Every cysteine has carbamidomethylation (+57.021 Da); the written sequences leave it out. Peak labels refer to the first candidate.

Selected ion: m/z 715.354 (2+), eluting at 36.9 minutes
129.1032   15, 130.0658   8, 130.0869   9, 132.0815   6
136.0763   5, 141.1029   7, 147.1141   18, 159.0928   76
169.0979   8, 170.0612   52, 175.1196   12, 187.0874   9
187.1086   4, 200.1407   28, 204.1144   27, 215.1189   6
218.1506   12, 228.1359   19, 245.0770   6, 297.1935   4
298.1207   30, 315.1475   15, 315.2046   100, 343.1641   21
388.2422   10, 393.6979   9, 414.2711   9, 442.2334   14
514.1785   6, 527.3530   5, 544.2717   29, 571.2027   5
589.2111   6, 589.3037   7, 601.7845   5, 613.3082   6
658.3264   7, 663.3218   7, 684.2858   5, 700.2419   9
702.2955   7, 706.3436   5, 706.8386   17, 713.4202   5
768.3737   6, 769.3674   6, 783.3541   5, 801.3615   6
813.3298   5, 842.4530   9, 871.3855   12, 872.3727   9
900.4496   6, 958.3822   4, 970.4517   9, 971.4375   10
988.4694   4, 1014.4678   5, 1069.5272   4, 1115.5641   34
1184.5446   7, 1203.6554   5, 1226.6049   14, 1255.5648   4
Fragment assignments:
- 315.2046: y3
- 159.0928: imm W
- 1115.5641: y11
- 298.1207: b2-NH3
- 200.1407: y2-H2O
- 147.1141: y1
- 706.8386: precursor-NH3 2+
- 129.1032: y1-H2O
- 315.1475: b2
- 1226.6049: y12-NH3
- 218.1506: y2
- 130.0869: y1-NH3
- 842.4530: y8
- 414.2711: y4
- 169.0979: internal PA
- 141.1029: internal PA-CO
- 613.3082: y12-H2O 2+
- 245.0770: internal DE
- 706.3436: precursor-H2O 2+
- 713.4202: y7
- 527.3530: y5
- 297.1935: y3-H2O
Ranked matches:
1) WQGTDEADLVPAK (firm)
Mods: none | Chemical formula: C63H96N16O22 | Share of listed intensity explained: 52% | Bonds covered: 8 of 12 | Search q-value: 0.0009 | Protein match: Heterochromatin protein 1 (LOC113503218, A0A7E5WJE2) | Location: 141-153 | Precursor neutral mass: 1428.693 Da | Stretches of unproven order: W1-Q2, G3-D5, A7-D8

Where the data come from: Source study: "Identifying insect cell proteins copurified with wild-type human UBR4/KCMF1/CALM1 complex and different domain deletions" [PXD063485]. The sample is from Trichoplusia ni. The sample: strain: High Five cells; material: purified recombinant human UBR4/KCMF1/CALM1 complex with copurified insect proteins; extract: HisTrap affinity and size-exclusion purification. Proteins were cut into peptides with trypsin. Recorded with HCD fragmentation (instrument: Orbitrap Exploris 480).